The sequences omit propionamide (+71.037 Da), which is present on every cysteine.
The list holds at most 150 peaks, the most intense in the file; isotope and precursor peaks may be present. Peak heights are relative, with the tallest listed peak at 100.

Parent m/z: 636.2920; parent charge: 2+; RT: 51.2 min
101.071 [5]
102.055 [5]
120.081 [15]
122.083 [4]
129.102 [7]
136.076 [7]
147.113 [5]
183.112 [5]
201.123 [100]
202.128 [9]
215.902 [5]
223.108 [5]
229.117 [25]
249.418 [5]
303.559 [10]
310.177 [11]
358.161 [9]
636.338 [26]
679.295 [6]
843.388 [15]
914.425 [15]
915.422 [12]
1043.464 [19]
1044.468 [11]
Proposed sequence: DIEAFQEEYK
Estimated confidence: 99%
Modifications: none
Chemical formula: C57H82N12O21
Cleavages seen: 5 of 9
Species: Bos taurus
Neutral mass: 1270.569 Da
Order taken from the database: D1-I2, F5-E8
What each peak is:
* 101.071 = imm(Q)
* 102.055 = imm(E)
* 120.081 = imm(F)
* 129.102 = y1-H2O+
* 136.076 = imm(Y)
* 147.113 = y1+
* 201.123 = a2+
* 202.128 = a2+ isotope
* 229.117 = b2+
* 310.177 = y2+
* 358.161 = b3+
* 679.295 = y5-NH3+
* 843.388 = y6+
* 914.425 = y7+
* 915.422 = y7+ isotope
* 1043.464 = y8+
* 1044.468 = y8+ isotope

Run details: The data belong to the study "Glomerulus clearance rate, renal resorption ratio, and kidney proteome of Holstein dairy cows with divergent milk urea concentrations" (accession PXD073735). The sample under study is from Bos taurus. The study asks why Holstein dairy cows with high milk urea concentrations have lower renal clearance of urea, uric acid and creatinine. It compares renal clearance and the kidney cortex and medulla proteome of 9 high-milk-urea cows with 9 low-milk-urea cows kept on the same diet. Experimental condition: strain: German Holstein; material: kidney cortex and medulla; medium: total mixed ration, 15% crude protein. The protease here was trypsin. Recorded on Q Exactive HF.